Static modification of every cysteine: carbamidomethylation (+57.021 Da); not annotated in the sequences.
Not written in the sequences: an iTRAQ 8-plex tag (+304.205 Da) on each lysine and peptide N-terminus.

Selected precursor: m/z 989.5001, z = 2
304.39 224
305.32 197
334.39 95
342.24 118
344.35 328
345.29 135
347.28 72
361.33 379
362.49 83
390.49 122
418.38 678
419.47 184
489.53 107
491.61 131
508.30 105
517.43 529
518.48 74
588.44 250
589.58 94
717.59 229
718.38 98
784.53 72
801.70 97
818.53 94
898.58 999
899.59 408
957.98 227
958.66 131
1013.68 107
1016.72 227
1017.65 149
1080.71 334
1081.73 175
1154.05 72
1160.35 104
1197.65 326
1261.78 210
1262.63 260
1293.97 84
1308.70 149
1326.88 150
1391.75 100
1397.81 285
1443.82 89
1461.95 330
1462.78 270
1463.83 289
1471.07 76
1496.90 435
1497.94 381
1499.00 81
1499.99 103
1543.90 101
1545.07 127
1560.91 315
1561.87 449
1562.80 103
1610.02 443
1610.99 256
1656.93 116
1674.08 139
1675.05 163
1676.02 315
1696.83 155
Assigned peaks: y2 +ER at 304.39; y3 +G at 361.33; y4 +F at 508.30; y6 +YL at 784.53; y7 +N at 898.58; y8 +D at 1013.68; y10 +TM(ox) at 1261.78; y12 +AE at 1461.95; y13 +V at 1560.91; b1 +I at 418.38; b2 +V at 517.43; b3 +A at 588.44; b4 +E at 717.59; b5 +T at 818.53; b7 +M(ox)D at 1080.71; b10 +NYL at 1471.07; b12 +FG at 1675.05; y12-H2O at 1443.82; y13-NH3 at 1543.90; b12-H2O at 1656.93; a1 at 390.49; a2 at 489.53; y3 isotope at 362.49; b1 isotope at 419.47; b2 isotope at 518.48; b3 isotope at 589.58; y7 isotope at 899.59; b7 isotope at 1081.73; y12 isotope at 1462.78
Best candidate: IVAETM(ox)DNYLFGER
Confidence: very high
Mods: oxidation on M6 | Molecular formula: C80[13C]7H136N21[15N]O28S | Theoretical neutral mass: 1976.9820 Da | Intensity explained: 50% | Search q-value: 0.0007 | From protein: MKI67 FHA domain-interacting nucleolar phosphoprotein (Nifk, Q5RJM0) | Residues: 100-113 | Order taken from the database: Y9-L10, E13-R14

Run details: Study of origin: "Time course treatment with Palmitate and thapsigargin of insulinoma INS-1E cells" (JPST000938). Source species: Rattus rattus. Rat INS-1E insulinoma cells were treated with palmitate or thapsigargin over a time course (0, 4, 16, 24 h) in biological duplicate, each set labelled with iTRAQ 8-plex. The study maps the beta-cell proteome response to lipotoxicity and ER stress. Sample conditions: material: INS-1E insulinoma cells; strain: INS-1E. Proteins were subjected to digestion with trypsin. Measured on LTQ Orbitrap Velos (CID). Expect fragment mass errors of up to 0.5 m/z.